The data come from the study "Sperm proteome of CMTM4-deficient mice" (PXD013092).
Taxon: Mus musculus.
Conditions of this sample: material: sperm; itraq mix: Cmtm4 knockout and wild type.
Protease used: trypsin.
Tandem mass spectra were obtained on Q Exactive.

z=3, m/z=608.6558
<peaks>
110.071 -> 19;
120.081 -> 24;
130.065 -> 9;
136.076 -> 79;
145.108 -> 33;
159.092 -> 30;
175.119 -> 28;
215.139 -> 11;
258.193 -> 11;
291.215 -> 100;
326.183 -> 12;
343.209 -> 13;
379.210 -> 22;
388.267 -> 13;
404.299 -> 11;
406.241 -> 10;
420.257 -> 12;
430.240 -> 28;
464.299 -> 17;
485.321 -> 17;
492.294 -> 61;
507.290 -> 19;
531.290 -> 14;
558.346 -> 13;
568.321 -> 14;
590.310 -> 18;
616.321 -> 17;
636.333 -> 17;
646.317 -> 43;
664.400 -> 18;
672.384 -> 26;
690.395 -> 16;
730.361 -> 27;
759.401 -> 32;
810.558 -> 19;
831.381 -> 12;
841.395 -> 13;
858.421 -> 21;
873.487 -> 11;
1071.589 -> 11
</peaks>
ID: [iTRAQ4plex]-AYLPTYLQNWSPAR (99%)
Mods: an iTRAQ 4-plex tag on the N-terminus | Calculated mass: 1822.9488 Da | Precursor error: -1.8 ppm | Source protein: Protein Flattop (Cfap126, Q6P8X9) | Protein positions: 13-26 | Order taken from the database: A1-Y2, P4-T5, Y6-L7, P12-A13
What each peak is:
<peaks>
110.071 -> 19 ?;
120.081 -> 24 ?;
130.065 -> 9 ?;
136.076 -> 79 imm Y;
145.108 -> 33 cleaved tag;
159.092 -> 30 imm W;
175.119 -> 28 y1;
215.139 -> 11 ?;
258.193 -> 11 ?;
291.215 -> 100 ?;
326.183 -> 12 y3-NH3;
343.209 -> 13 y3;
379.210 -> 22 b2;
388.267 -> 13 ?;
404.299 -> 11 ?;
406.241 -> 10 ?;
420.257 -> 12 ?;
430.240 -> 28 y4;
464.299 -> 17 a3;
485.321 -> 17 ?;
492.294 -> 61 b3;
507.290 -> 19 ?;
531.290 -> 14 ?;
558.346 -> 13 ?;
568.321 -> 14 ?;
590.310 -> 18 ?;
616.321 -> 17 y5;
636.333 -> 17 ?;
646.317 -> 43 ?;
664.400 -> 18 ?;
672.384 -> 26 b5-H2O;
690.395 -> 16 b5;
730.361 -> 27 y6;
759.401 -> 32 ?;
810.558 -> 19 ?;
831.381 -> 12 ?;
841.395 -> 13 y7-NH3;
858.421 -> 21 y7;
873.487 -> 11 ?;
1071.589 -> 11 ?
</peaks>